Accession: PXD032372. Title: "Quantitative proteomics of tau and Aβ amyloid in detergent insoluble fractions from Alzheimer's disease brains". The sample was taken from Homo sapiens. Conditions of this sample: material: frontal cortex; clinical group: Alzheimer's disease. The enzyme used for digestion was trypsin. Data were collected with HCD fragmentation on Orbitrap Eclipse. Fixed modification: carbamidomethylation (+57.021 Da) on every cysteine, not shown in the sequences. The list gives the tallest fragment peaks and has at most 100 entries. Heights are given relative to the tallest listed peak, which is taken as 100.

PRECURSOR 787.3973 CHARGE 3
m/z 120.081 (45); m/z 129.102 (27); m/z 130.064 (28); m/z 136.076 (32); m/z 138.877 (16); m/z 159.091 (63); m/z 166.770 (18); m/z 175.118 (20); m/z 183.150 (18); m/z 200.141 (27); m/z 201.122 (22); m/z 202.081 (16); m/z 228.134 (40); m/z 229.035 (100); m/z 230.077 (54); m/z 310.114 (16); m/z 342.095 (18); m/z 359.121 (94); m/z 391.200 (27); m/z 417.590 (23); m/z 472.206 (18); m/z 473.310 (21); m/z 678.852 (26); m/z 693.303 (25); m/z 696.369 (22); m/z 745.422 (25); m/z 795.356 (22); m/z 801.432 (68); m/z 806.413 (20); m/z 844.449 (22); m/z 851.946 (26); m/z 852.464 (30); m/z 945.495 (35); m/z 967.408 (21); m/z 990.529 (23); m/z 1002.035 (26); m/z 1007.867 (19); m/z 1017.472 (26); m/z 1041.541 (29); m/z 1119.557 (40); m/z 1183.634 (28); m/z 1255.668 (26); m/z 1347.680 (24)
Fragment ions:
| m/z | ion |
|---|---|
| 473.310 | y4 |
| 1041.541 | y9 |
| 1183.634 | y11 |
| 696.369 | y13++ |
| 801.432 | y15++ |
| 851.946 | y16++ |
| 230.077 | b2 |
| 359.121 | b3 |
| 472.206 | b4 |
| 129.102 | y1-H2O |
| 342.095 | b3-NH3 |
| 202.081 | a2 |
| 159.091 | imm W |
Putative IDs:
* DNELWTPLHAAATCGHINLVK 0.90
Calculated monoisotopic mass: 2359.1743 Da | Precursor error: -1.8 ppm | Intensity explained: 37% | Backbone bonds with an ion: 9 of 20 | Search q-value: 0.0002 | From protein: Protein phosphatase 1 regulatory inhibitor subunit 16B (PPP1R16B, Q96T49) | Species: Homo sapiens